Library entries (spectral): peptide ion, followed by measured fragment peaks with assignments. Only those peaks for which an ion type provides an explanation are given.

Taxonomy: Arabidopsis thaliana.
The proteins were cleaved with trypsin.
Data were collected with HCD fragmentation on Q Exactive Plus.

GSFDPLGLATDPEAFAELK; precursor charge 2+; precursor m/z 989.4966
117.066:72 <a2>
120.081:901 <Imm-F>
129.102:197 <y1-18>
130.086:82 <y1-17>
145.061:154 <b2>
147.113:162 <y1>
171.113:62 <internal LG>
183.149:633 <internal PL-28>
201.087:65 <internal EA>
211.144:312 <internal PL>
213.086:80 <internal DP>
227.102:128 <internal PE>
235.107:78 <internal SF>
260.196:232 <y2>
263.102:340 <internal FD>
268.165:552 <internal PLG>
274.118:230 <b3-18>
298.139:257 <internal PEA>
326.170:74 <internal DPL>
348.155:83 <internal EAF>
350.134:103 <internal SFD>
371.228:113 <y3-18>
381.248:158 <internal PLGL>
383.192:129 <internal DPLG>
389.143:122 <b4-18>
389.238:104 <y3>
407.155:209 <b4>
413.165:58 <internal DPEA>
419.190:58 <internal EAFA>
445.205:88 <internal PEAF>
452.289:81 <internal PLGLA>
460.276:277 <y4>
504.207:110 <b5>
599.282:63 <b6-18>
607.344:219 <y5>
617.291:163 <b6>
645.287:180 <internal PEAFAE>
674.313:109 <b7>
678.381:210 <y6>
787.397:152 <b8>
904.475:999 <y8>
1019.502:119 <y9>
1120.548:239 <y10>
1191.586:347 <y11>
1304.675:96 <y12>
1361.693:200 <y13>
1571.823:67 <y15>
Probability correct: 99%

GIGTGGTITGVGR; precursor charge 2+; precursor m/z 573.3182
131.081:113 <internal GT-28>
141.066:117 <internal GT-18>
143.118:999 <a2>
158.092:115 <y1-17>
159.076:187 <internal GT>
171.113:347 <b2>
175.119:429 <y1>
197.128:109 <internal TI-18>
198.087:107 <internal GTG-18>
215.139:131 <internal TI>
216.098:70 <internal GTG>
228.134:120 <b3>
232.140:118 <y2>
240.134:106 <internal TGV-18>
258.145:80 <internal TGV>
311.172:91 <b4-18>
329.183:76 <b4>
388.230:211 <y4>
489.278:414 <y5>
602.361:224 <y6>
703.405:103 <y7>
760.429:214 <y8>
817.454:432 <y9>
918.491:105 <y10>
957.498:105 <y11-18>
975.520:366 <y11>
Probability correct: 99%

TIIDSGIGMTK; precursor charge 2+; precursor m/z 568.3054
104.053:19 <Imm-M>
129.102:122 <y1-18>
130.086:32 <y1-17>
143.118:67 <internal GI-28>
147.113:61 <y1>
171.112:15 <internal GI>
187.144:999 <a2>
197.128:17 <b2-18>
201.123:44 <internal ID-28>
203.066:15 <internal DS>
215.139:206 <b2>
228.135:15 <internal GIG>
229.118:27 <internal ID>
230.151:21 <y2-18>
233.094:15 <internal MT>
248.160:90 <y2>
258.144:26 <internal SGI>
290.116:15 <internal GMT>
373.172:24 <internal IDSG>
379.200:31 <y3>
418.210:23 <y4-18>
436.222:141 <y4>
549.308:21 <y5>
606.326:41 <y6>
693.358:120 <y7>
808.387:100 <y8>
921.471:127 <y9>
Probability correct: 99%

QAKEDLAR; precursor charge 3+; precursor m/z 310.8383
101.071:35 <a1>
102.055:90 <Imm-E>
112.087:62 <Imm-R-17>
157.134:25 <internal LA-28>
158.093:176 <y1-17>
175.119:548 <y1>
182.093:132 <b2-18>
183.077:52 <b2-17>
185.129:26 <internal LA>
200.140:43 <internal AK>
220.118:40 <b4-18^2+>
229.130:157 <y2-17>
246.156:999 <y2>
277.633:33 <b5-18^2+>
304.834:40 <parent-18^3+>
342.214:28 <y3-17>
359.240:340 <y3>
373.172:29 <internal KED>
439.230:33 <b4-18>
440.212:135 <b4-17>
474.268:160 <y4>
554.256:29 <b5-18>
555.240:159 <b5-17>
585.299:61 <y5-18>
603.309:167 <y5>
Probability correct: 99%

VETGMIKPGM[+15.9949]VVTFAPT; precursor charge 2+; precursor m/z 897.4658
102.055:21 <y1-18>
104.053:28 <Imm-M>
120.081:165 <Imm-F>
141.102:35 <internal AP-28>
169.097:60 <internal AP>
199.107:61 <y2-18>
201.123:140 <a2>
217.118:999 <y2>
221.128:47 <internal TF-28>
229.118:180 <b2>
242.186:22 <internal IK>
249.122:48 <internal TF>
270.144:29 <y3-18>
288.155:75 <y3>
290.116:52 <internal TGM>
302.117:66 <internal PGM[+15.9949]>
320.161:22 <internal TFA>
330.164:29 <b3>
387.187:18 <b4>
401.187:73 <internal PGM[+15.9949]V>
403.199:36 <internal TGMI>
419.158:21 <internal ETGM>
518.227:57 <b5>
601.297:18 <internal PGM[+15.9949]VVT>
603.317:20 <a6>
613.302:31 <b6-18>
631.312:47 <b6>
1159.585:18 <b11>
Probability correct: 90%
Competing matches: VETGMIKP[+15.9949]GMVVTFAPT, probability 5%